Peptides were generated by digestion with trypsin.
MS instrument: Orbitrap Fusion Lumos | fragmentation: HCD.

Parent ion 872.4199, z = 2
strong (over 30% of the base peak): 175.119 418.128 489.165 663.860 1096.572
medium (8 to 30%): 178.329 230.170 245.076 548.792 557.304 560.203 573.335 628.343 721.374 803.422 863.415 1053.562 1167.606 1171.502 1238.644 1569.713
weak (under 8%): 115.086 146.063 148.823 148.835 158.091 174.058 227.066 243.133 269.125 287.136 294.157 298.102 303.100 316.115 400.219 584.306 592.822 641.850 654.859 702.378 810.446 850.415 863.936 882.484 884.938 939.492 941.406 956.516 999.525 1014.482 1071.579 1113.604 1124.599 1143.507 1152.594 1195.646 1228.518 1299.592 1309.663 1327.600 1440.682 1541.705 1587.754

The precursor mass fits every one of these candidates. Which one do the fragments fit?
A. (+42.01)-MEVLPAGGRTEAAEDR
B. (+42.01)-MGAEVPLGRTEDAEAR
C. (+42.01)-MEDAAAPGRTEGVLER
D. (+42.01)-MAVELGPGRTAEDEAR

Selected: C, (+42.01)-MEDAAAPGRTEGVLER. b and y ions that find a matching peak: 5 for A, 3 for B, 21 for C and 3 for D.

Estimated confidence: very high
Assignments: y13++ (663.860) | y10-NH3 (1096.572) | b4 (489.165) | y1 (175.119) | b3 (418.128) | precursor-H2O++ (863.415) | y5 (573.335) | y14++ (721.374) | b5 (560.203) | internal-ED (245.076) | y10-NH3++ (548.792) | y11-NH3 (1167.606) | y10++ (557.304) | y7 (803.422) | b15 (1569.713) | y12-NH3 (1238.644) | y12++ (628.343) | b11 (1171.502) | internal-ED-H2O (227.066) | y9-NH3 (999.525) | b1 (174.058) | a1 (146.063) | y11++ (592.822) | a13 (1299.592) | a11 (1143.507) | internal-EDA (316.115) | b2 (303.100) | y10 (1113.604) | b13 (1327.600) | b9 (941.406) | y3-NH3 (400.219) | y11-NH3++ (584.306) | y6 (702.378) | y1-NH3 (158.091) | b14 (1440.682) | y13-H2O++ (654.859) | b12 (1228.518) | y2-NH3 (287.136) | internal-LE (243.133) | internal-EDA-H2O (298.102)